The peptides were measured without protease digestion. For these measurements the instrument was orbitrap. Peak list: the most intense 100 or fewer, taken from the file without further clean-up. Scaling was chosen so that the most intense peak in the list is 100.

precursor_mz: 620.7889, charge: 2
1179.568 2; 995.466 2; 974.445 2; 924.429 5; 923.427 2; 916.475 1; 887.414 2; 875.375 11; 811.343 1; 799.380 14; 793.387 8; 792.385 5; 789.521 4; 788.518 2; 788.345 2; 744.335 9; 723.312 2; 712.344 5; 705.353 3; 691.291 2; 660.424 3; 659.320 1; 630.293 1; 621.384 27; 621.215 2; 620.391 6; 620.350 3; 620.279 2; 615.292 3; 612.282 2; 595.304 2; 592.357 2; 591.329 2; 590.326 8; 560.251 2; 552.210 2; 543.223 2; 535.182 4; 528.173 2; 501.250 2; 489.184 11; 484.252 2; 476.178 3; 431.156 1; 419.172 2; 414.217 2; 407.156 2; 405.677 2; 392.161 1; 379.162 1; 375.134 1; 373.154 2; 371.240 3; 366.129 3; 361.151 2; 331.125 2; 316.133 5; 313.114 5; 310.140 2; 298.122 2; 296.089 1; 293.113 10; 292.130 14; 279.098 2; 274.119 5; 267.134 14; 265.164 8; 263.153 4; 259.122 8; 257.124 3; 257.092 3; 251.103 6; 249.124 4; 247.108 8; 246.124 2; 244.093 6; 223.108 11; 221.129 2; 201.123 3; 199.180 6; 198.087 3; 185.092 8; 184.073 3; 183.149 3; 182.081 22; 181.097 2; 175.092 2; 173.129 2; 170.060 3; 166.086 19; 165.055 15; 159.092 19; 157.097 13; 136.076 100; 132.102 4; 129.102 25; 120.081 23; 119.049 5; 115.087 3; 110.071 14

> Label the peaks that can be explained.
120.08 Imm-F
157.10 a(2)
166.09 y(1)
185.09 b(2)
249.12 y(2)-H2O
267.13 y(2)
298.12 b(3)-H2O
316.13 b(3)
373.15 b(4)
375.13 ENM internal
414.22 PMGK internal
501.25 b(5)
612.28 precursor-NH3++
630.29 b(6)
744.34 b(7)
875.38 b(8)
974.45 b(9)

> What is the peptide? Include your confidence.
1. SPMGKENMVTF (secure, 99%)

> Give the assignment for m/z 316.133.
The ion at m/z 316.133 is b(3), corresponding to the first 3 residues (SPM), charge 1+.

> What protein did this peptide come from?
Phospholipid phosphatase-related protein type 4 (PLPPR4, Q7Z2D5), residues 403 to 413.

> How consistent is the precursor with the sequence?
Against the calculated m/z of 620.7887, the error is +0.4 ppm.

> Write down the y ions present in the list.
y1 and y2.